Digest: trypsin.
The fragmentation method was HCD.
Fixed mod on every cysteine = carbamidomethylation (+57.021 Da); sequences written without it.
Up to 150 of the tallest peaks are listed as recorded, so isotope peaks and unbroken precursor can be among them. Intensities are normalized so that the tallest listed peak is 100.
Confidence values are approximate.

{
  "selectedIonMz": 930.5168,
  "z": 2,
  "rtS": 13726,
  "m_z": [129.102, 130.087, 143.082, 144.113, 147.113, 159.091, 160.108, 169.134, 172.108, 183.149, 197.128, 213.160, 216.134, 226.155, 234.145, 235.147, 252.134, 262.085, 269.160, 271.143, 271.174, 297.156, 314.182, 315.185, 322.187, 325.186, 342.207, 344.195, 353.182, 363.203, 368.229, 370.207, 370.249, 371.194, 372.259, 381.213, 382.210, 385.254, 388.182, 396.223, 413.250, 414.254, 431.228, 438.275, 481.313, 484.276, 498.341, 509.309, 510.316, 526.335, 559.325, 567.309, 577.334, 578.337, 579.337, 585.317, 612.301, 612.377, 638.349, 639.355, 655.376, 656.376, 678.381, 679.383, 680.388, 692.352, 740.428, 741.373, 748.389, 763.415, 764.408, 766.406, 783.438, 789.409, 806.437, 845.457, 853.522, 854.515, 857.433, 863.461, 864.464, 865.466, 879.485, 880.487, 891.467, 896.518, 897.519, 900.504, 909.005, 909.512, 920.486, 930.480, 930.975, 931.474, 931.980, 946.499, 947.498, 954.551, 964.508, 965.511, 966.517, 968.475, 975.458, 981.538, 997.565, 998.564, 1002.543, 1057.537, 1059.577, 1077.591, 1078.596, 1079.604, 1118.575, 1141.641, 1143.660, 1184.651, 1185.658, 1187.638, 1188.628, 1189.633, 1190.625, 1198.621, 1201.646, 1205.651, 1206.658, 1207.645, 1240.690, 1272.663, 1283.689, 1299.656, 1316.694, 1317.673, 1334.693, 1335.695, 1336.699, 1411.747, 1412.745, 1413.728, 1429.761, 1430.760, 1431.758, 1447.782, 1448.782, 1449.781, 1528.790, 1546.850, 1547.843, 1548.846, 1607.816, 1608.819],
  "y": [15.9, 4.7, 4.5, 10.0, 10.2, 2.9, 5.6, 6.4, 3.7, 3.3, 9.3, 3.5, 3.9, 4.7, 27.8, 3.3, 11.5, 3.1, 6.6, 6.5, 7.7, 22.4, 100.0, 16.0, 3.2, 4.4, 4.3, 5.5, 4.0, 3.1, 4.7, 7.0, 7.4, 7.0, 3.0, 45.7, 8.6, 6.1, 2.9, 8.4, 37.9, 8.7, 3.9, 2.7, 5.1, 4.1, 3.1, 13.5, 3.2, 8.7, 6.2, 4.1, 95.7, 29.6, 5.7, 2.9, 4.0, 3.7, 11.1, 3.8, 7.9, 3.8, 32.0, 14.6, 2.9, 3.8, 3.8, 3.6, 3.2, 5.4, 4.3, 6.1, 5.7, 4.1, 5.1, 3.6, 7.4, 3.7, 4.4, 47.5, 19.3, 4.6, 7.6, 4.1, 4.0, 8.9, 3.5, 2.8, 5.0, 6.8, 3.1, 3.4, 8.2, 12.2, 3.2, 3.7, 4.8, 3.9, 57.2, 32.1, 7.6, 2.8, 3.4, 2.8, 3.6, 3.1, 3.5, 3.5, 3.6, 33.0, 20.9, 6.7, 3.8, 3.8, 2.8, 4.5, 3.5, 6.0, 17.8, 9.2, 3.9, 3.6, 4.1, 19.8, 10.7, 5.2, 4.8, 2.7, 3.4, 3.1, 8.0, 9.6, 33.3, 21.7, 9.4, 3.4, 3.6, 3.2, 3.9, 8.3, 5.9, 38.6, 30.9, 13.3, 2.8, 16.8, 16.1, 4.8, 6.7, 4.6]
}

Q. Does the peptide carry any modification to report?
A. Yes (carbamylation on the N-terminus).

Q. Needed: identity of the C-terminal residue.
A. K = lysine.

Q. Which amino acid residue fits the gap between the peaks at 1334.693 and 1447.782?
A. Measured gap 113.089 versus residue mass 113.084: a match to leucine or isoleucine (L/I).

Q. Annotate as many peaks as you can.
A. 314.18 b3, 577.33 y5, 964.51 y9, 863.46 y8, 381.21 y3, 1447.78 y13, 413.25 b4, 1334.69 y12, 1077.59 y10, 965.51 y9 isotope, 678.38 y6, 1448.78 y13 isotope, 578.34 y5 isotope, 234.15 y2, 297.16 b3-NH3, 1335.70 y12 isotope, 1078.60 y10 isotope, 1205.65 y11, 864.46 y8 isotope, 1188.63 y11-NH3, 1546.85 y14, 1547.84 y14 isotope, 315.19 b3 isotope, 129.10 y1-H2O, 679.38 y6 isotope, 509.31 b5-NH3, 1449.78 y13 2nd isotope, 638.35 b6-NH3, 1206.66 y11 isotope, 147.11 y1, 1317.67 y12-NH3, 1336.70 y12 2nd isotope, 197.13 int(PV), 1189.63 y11-NH3 isotope, 896.52 b8, 414.25 b4 isotope, 526.34 b5, 396.22 b4-NH3, 1430.76 y13-NH3, 1316.69 y12-H2O, 655.38 b6, 879.49 b8-NH3, 966.52 y9 2nd isotope, 371.19 int(LEQ), 1079.60 y10 2nd isotope, 169.13 int(PV-CO), 559.33 y5-H2O, 385.25 a4, 766.41 b7-NH3, 1187.64 y11-H2O, 1431.76 y13-NH3 isotope, 579.34 y5 2nd isotope, 783.44 b7, 344.20 int(PVF), 806.44 y7, 1548.85 y14 2nd isotope, 130.09 y1-NH3, 865.47 y8 2nd isotope, 789.41 y7-NH3, 484.28 int(LEQL), 880.49 b8-NH3 isotope, 353.18 int(LEQ-H2O), 431.23 int(PVFS), 216.13 y2-H2O, 1429.76 y13-H2O, 656.38 b6 isotope, 639.36 b6-NH3 isotope, 946.50 y9-H2O, 1059.58 y10-H2O, 845.46 y8-H2O, 997.57 b9, 213.16 int(VL), 897.52 b8 isotope, 1283.69 b12, 235.15 y2 isotope, 510.32 b5-NH3 isotope, 363.20 y3-H2O, 498.34 a5, 998.56 b9 isotope, 388.18 int(TGQT), 680.39 y6 2nd isotope

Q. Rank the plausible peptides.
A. [+43.0058]-AAKVLEQLTGQTPVFSK
Certainty: 95%
Next best: AAK[+43.0058]VLEQLTGQTPVFSK [5%]
Localization is not certain.

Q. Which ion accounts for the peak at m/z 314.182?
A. m/z 314.182 is due to b3, that is, the first 3 residues (AAK), charge 1+.